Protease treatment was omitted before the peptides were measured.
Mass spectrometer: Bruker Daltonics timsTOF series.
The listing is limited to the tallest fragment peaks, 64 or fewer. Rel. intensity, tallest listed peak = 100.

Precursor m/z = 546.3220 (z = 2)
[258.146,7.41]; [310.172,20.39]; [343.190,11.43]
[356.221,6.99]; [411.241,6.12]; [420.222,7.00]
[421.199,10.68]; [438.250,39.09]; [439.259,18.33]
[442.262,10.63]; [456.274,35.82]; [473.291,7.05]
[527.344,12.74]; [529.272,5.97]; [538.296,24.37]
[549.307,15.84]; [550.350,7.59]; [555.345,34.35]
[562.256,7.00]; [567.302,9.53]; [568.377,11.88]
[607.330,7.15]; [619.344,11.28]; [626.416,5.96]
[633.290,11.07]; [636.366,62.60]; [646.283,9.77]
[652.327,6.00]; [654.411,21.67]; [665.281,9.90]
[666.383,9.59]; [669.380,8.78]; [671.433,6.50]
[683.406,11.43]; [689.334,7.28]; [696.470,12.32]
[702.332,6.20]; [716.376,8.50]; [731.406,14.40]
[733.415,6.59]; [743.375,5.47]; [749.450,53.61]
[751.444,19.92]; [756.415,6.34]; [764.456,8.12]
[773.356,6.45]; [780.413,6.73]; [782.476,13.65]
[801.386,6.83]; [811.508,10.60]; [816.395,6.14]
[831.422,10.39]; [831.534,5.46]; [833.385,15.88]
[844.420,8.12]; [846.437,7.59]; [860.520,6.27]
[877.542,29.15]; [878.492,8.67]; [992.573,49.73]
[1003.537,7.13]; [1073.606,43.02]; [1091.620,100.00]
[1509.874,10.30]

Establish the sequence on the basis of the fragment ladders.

Precursor at m/z 546.3220 and 2+, hence neutral mass 1090.629 Da.

y-ion ladder, read starting at the C-terminus, from H2O plus a proton (19.018):
y2 310.172: +291.154 = a gap consistent with K + Y
y ion 636.366: +326.194 = residues left unassigned
y ion 749.450: +113.084 = L/I
y ion 877.542: +128.092 = K
y ion 992.573: +115.031 = D
What remains between the final y ion and the whole peptide (MH+)? 99.06 = V

b series, N-terminal residue first, counted from a proton (1.007):
b ion 343.190: +342.183 = a gap consistent with R + W
b ion 456.274: +113.084 = L/I
b ion 555.345: +99.071 = V
b ion 654.411: +99.066 = V
b ion 782.476: +128.065 = Q
How far from the last b ion to MH+ minus water? 291.15 = a gap consistent with K + Y

Together the steps give VDKLVVQ{291.154}, with each open stretch written as its mass. Any L could be I.

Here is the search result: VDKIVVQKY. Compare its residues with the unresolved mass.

291.154 Da is KY, whose residues add up to 291.158.
Whole peptide: calculated 1090.639 Da, measured 1090.629.

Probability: 99%
Annotated peaks: [(310.172, "y2+"), (343.190, "b3+"), (356.221, "VQK internal"), (420.222, "y3-H2O+"), (421.199, "y3-NH3+"), (439.259, "b4-NH3+"), (456.274, "b4+"), (527.344, "a5+"), (555.345, "b5+"), (619.344, "y5-NH3+"), (626.416, "a6+"), (636.366, "y5+"), (654.411, "b6+"), (749.450, "y6+"), (764.456, "b7-H2O+"), (782.476, "b7+"), (860.520, "y7-NH3+"), (877.542, "y7+"), (992.573, "y8+")]